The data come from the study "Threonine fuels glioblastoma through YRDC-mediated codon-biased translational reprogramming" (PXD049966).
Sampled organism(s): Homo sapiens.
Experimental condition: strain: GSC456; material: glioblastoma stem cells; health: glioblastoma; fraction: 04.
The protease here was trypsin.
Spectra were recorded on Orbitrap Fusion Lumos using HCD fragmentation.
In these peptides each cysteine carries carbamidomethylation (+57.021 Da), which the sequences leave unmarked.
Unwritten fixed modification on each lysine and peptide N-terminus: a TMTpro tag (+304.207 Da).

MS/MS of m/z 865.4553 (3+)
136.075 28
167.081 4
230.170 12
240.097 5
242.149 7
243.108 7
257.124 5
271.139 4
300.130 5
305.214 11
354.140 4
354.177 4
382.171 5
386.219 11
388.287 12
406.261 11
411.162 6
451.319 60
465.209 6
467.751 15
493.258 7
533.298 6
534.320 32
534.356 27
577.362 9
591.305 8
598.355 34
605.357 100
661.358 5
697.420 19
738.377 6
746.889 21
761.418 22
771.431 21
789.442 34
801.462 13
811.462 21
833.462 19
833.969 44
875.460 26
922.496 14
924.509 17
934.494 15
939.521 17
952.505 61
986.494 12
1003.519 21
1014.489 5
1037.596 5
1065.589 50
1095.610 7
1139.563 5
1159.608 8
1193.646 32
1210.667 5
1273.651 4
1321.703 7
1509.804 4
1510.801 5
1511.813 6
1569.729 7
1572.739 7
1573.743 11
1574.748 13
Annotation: 451.32 is y1, 598.36 is y2, 761.42 is y3, 875.46 is y4, 1003.52 is y5, 1159.61 is y7, 1273.65 is y8, 406.26 is b1, 534.32 is b2, 605.36 is b3, 789.44 is b5, 952.51 is b6, 1065.59 is b7, 1193.65 is b8, 1321.70 is b9, 534.36 is y2-CH4SO, 697.42 is y3-CH4SO, 811.46 is y4-CH4SO, 939.52 is y5-CH4SO, 986.49 is y5-NH3, 1095.61 is y7-CH4SO, 771.43 is b5-H2O, 934.49 is b6-H2O, 577.36 is a3, 924.51 is a6, 1037.60 is a7, 242.15 is internal LQ, 243.11 is internal QN, 257.12 is internal QQ, 271.14 is internal NGV, 300.13 is internal QNG, 136.08 is Y immonium, 305.21 is whole tag
Rank 1: TQAPSYLQQNGVQNYM[Oxidation]K
Posterior probability: 0.99
Modifications: oxidation on M16
Chemical formula: C101[13C]14H182N26[15N]4O35S
Monoisotopic mass: 2593.3456 Da
Error: -0.6 ppm
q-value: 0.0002
Taxon: Homo sapiens
Observed mass: 2593.344 Da